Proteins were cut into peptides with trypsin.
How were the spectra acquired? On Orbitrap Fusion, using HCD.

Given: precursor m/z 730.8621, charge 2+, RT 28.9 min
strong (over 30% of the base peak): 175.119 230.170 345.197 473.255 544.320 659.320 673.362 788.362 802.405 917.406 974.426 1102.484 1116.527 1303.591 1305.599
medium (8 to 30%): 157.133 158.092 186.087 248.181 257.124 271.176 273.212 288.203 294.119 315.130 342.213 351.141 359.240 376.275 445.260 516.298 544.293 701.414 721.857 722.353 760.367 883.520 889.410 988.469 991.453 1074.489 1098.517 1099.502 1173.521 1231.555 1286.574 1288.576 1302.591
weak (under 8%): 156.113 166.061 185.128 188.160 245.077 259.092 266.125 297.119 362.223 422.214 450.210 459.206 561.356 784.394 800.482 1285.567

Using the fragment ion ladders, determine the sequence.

A neutral mass of 1459.710 Da follows from the precursor at m/z 730.8621 with charge 2+.

Reading from the C-terminal end, the y series starts at water plus a proton (19.018):
y1 175.119: +156.101 = R
y2 288.203: +113.084 = L/I
y3 359.240: +71.037 = A
y5 544.320: +185.080 = perhaps A + N, or G + Q (order unknown)
y6 673.362: +129.042 = E
y7 802.405: +129.043 = E
y? 988.469: +186.064 = perhaps W, or A + D, or E + G (order unknown)
y? 1116.527: +128.058 = Q
Gap from the last y ion to MH+: 344.19 = D with the terminal +229.16

Series: b; read from: N-terminus; start: a proton (1.007):
b1 345.197: +344.190 = D with the terminal +229.16
b2 473.255: +128.058 = Q
b3 544.293: +71.038 = A
b4 659.320: +115.027 = D
b5 788.362: +129.042 = E
b6 917.406: +129.044 = E
b7 974.426: +57.020 = G
b8 1102.484: +128.058 = Q
b9 1173.521: +71.037 = A
Whole peptide (MH+, less water) minus the last b ion: 269.19 = perhaps L/I + R (order unknown)

It matches (tmt)-DQADEEGQALR, which is 1459.711 Da by calculation. The steps do not tell L from I, so the letters chosen there are not shown by the ladders.

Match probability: 0.99
Marked peaks: 157.133 [AL-28 internal], 158.092 [y1-17], 175.119 [y1], 185.128 [AL internal], 186.087 [GQ internal], 230.170 [intact tag], 245.077 [DE internal], 257.124 [GQA internal], 259.092 [EE internal], 271.176 [y2-17], 288.203 [y2], 315.130 [QAD internal], 342.213 [y3-17], 345.197 [b1], 359.240 [y3], 445.260 [a2], 450.210 [y8-18^2+], 473.255 [b2], 516.298 [a3], 544.293 [b3], 544.320 [y5], 659.320 [b4], 673.362 [y6], 721.857 [precursor-18^2+], 722.353 [precursor-17^2+], 760.367 [a5], 784.394 [y7-18], 788.362 [b5], 802.405 [y7], 889.410 [a6], 917.406 [b6], 974.426 [b7], 988.469 [y9], 1074.489 [a8], 1098.517 [y10-18], 1099.502 [y10-17], 1102.484 [b8], 1116.527 [y10], 1173.521 [b9]